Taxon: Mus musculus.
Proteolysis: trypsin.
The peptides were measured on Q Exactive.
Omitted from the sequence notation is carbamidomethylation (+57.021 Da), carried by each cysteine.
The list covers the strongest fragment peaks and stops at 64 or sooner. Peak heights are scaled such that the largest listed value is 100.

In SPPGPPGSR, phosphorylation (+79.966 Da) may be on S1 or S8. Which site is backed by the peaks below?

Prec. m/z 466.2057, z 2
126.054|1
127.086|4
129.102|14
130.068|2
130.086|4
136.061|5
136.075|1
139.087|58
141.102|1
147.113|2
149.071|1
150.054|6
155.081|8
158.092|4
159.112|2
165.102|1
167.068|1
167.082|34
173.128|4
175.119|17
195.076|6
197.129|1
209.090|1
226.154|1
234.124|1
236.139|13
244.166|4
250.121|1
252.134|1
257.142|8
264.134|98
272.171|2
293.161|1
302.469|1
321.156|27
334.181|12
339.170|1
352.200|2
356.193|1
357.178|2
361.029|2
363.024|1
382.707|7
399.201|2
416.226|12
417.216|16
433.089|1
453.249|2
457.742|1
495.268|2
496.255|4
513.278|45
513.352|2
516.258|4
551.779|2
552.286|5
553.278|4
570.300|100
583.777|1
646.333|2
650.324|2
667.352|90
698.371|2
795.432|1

With the modification at S1, the peptide reads S[Phospho]PPGPPGSR. The assignment to S1 agrees with y5 at 513.278, y6 at 570.300 and y7 at 667.352, while the assignment to S8 does not.

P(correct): 99%
Ions assigned: internal-PG-CO = 127.086; internal-PG = 155.081; y1-NH3 = 158.092; b2-H3PO4 = 167.082; y1 = 175.119; internal-PPG = 252.134; y5++ = 257.142; b3-H3PO4 = 264.134; b4-H3PO4 = 321.156; y7++ = 334.181; y8++ = 382.707; y4-NH3 = 399.201; y4 = 416.226; precursor-H3PO4++ = 417.216; y5-H2O = 495.268; y5-NH3 = 496.255; y5 = 513.278; y6-H2O = 552.286; y6-NH3 = 553.278; y6 = 570.300; y7-NH3 = 650.324; y7 = 667.352